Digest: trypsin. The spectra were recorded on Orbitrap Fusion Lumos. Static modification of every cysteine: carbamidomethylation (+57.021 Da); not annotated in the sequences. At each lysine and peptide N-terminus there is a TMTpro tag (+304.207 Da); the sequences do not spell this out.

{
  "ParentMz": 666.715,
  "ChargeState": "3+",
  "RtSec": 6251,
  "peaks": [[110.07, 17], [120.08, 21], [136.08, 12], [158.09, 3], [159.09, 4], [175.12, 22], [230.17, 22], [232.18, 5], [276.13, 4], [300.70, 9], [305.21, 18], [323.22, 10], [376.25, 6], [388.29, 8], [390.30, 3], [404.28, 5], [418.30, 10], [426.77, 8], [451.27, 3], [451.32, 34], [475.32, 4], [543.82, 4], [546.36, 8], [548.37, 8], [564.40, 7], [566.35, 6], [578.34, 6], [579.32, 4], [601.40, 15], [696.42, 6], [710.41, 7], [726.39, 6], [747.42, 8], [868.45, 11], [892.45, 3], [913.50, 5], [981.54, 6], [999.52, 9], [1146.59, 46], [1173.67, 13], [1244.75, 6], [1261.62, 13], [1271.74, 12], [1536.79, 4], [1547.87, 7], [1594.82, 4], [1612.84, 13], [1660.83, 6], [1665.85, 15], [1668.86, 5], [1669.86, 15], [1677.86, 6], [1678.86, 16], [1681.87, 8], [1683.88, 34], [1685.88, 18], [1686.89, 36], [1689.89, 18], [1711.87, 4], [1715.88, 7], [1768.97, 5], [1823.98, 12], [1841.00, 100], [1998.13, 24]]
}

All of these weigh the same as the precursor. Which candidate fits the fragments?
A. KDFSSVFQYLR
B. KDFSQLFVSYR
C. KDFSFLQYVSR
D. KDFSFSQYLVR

The peptide is KDFSSVFQYLR (A). b and y ions that find a matching peak: 12 for A, 6 for B, 6 for C and 6 for D.

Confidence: 99%
Assigned peaks: Imm-F 120.08 | Imm-Y 136.08 | y1-NH3 158.09 | y1 175.12 | whole tag 305.21 | b2²⁺ 426.77 | y3 451.27 | b4²⁺ 543.82 | b5-H2O²⁺ 578.34 | y4 579.32 | b7²⁺ 710.41 | y5 726.39 | y8 999.52 | y9 1146.59 | b5 1173.67 | y10 1261.62 | b8 1547.87 | p 1998.13